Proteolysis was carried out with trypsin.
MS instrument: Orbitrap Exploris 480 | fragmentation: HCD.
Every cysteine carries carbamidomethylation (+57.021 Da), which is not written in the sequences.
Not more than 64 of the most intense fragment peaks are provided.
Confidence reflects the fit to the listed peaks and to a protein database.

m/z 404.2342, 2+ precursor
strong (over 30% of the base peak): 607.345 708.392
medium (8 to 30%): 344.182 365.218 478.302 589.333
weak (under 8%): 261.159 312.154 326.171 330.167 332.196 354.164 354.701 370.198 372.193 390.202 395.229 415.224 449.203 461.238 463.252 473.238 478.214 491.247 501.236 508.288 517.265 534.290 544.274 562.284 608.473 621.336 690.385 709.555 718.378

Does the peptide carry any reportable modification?
Nope.

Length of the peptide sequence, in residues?
Number of residues: 7.

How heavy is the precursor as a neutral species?
Multiplying (m/z − 1.00728) by 2 gives a neutral mass of 806.454 Da.

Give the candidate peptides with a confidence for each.
* VTELFAK [0.98]

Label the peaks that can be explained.
* 261.159 = int. LF
* 312.154 = b3-H2O
* 326.171 = int. TEL-H2O
* 330.167 = b3
* 332.196 = int. LFA
* 344.182 = int. TEL
* 354.701 = y6++
* 365.218 = y3
* 372.193 = int. ELF-H2O
* 390.202 = int. ELF
* 395.229 = parent-H2O++
* 461.238 = int. ELFA
* 478.302 = y4
* 491.247 = int. TELF
* 589.333 = y5-H2O
* 607.345 = y5
* 690.385 = y6-H2O
* 708.392 = y6

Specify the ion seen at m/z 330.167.
m/z 330.167 corresponds to b3, i.e. the first 3 residues (VTE), charge 1+.

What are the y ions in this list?
y3, y4, y5 and y6.